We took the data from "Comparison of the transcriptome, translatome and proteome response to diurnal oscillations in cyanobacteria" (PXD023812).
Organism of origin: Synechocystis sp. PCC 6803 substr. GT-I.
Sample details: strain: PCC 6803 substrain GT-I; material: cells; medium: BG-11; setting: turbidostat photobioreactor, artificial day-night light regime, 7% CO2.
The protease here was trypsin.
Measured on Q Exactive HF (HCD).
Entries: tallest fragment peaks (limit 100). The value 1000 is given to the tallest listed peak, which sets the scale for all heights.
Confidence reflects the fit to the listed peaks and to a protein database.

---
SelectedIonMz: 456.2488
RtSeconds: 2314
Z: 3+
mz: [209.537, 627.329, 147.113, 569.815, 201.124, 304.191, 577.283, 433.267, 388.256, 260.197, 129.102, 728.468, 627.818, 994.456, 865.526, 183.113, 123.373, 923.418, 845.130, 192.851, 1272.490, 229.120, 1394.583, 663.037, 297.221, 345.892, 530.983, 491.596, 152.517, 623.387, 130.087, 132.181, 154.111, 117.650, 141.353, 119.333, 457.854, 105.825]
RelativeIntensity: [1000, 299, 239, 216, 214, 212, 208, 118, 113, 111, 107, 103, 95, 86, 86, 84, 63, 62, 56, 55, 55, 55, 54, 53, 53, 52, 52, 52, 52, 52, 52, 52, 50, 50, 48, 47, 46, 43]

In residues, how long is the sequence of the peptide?
It contains 13 residues.

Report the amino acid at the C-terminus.
Lysine, K.

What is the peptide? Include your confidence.
LDDGTHNLLGAIK
Match confidence: 99%
Alternative assignments: n/a

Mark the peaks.
627.329 = y12++ | 147.113 = y1+ | 569.815 = y11++ | 201.124 = a2+ | 433.267 = y8++ | 388.256 = y4+ | 260.197 = y2+ | 129.102 = y1-H2O+ | 728.468 = y7+ | 865.526 = y8+ | 229.120 = b2+ | 130.087 = y1-NH3+

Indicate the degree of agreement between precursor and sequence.
Referenced to the computed m/z of 456.2490, the error is -0.5 ppm.

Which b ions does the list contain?
b2.